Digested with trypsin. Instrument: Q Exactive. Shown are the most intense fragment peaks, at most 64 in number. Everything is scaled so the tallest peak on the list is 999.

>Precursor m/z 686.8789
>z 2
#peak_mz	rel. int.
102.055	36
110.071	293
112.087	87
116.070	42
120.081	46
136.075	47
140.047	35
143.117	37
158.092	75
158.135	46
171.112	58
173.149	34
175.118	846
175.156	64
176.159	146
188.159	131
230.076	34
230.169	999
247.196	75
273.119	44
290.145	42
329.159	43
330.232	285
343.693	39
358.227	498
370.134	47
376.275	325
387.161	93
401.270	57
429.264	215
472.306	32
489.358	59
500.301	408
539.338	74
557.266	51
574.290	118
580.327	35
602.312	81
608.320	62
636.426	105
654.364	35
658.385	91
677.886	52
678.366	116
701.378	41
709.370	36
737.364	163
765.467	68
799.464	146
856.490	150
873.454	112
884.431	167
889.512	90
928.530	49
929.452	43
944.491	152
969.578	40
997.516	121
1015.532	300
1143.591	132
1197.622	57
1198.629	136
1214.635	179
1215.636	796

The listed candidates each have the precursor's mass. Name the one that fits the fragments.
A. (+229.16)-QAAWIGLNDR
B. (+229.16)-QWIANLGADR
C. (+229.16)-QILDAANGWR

A; (+229.16)-QAAWIGLNDR.

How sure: high, 99%
Fragment matches: 175.118 = y1, 290.145 = y2, 574.290 = y5, 873.454 = y7, 944.491 = y8, 1015.532 = y9, 358.227 = b1, 429.264 = b2, 500.301 = b3, 799.464 = b5, 856.490 = b6, 969.578 = b7, 1198.629 = b9, 158.092 = y1-NH3, 273.119 = y2-NH3, 387.161 = y3-NH3, 557.266 = y5-NH3, 997.516 = y9-H2O, 330.232 = a1, 401.270 = a2, 472.306 = a3, 678.366 = prec-NH3^2, 143.117 = internal IG-CO, 171.112 = internal IG, 230.076 = internal ND, 329.159 = internal AAW, 112.087 = R-NH3 immonium, 230.169 = whole tag